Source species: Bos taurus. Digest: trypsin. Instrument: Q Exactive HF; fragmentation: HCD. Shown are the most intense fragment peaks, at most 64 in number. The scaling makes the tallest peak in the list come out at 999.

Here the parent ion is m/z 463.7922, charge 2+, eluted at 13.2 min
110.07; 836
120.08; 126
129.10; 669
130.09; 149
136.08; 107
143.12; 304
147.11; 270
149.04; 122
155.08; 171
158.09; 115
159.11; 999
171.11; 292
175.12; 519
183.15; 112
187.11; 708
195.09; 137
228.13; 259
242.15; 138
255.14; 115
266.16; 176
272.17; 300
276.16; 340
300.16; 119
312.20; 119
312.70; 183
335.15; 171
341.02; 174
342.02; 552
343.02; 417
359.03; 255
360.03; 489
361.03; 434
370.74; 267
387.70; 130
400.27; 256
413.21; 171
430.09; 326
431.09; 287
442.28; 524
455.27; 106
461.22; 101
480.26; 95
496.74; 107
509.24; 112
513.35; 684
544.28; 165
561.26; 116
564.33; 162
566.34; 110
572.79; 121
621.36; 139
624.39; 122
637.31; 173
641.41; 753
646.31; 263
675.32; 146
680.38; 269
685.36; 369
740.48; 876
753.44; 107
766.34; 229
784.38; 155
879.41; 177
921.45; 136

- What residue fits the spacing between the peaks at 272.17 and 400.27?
  The gap equals 128.10 and corresponds to lysine (K), which has a residue mass of 128.09.

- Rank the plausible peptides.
  SVVQLKPR (99%)

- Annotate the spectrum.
  y_1 175.12, y_2 272.17, y_3 400.27, y_4 513.35, y_5 641.41, y_6 740.48, y_6^2 370.74, b_2 187.11, y_1-17 158.09, y_2-17 255.14, a_2 159.11, p-17^2 455.27

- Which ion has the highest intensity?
  The annotation at m/z 159.11 is a_2, which stands for the first 2 residues (SV), charge 1+, minus CO.

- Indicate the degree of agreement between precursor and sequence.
  The calculated m/z is 463.7927, so the error is -1.1 ppm.